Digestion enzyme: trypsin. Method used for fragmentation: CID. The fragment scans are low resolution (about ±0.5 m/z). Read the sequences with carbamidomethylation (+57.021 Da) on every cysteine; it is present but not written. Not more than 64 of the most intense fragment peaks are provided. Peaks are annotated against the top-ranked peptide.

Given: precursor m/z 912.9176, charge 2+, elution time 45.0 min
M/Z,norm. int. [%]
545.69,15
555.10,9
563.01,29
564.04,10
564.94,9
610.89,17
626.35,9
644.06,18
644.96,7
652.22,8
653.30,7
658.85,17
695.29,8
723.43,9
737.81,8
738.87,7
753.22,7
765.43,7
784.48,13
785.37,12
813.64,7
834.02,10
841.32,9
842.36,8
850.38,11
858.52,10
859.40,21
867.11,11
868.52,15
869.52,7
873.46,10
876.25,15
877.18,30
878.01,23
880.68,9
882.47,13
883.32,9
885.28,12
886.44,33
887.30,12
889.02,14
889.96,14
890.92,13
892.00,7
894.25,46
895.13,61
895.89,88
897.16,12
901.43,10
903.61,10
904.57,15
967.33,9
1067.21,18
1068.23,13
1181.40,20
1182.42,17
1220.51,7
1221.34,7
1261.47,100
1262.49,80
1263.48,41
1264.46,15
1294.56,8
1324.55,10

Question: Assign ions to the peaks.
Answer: y6 652.22, y7 753.22, y8 850.38, y10 1067.21, y11 1181.40, y12 1294.56, y16++ 877.18, b6 644.06, y13-H2O++ 695.29, parent-H2O++ 903.61, b6 isotope 644.96, y10 isotope 1068.23, y11 isotope 1182.42

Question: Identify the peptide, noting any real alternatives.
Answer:
1. ASVCLLNCGPTGSETMK (prob. 99%)

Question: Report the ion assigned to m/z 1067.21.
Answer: m/z 1067.21: y10, the last 10 residues (CGPTGSETMK), charge 1+.

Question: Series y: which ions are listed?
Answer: y6, y7, y8, y10, y11, y12 and y16.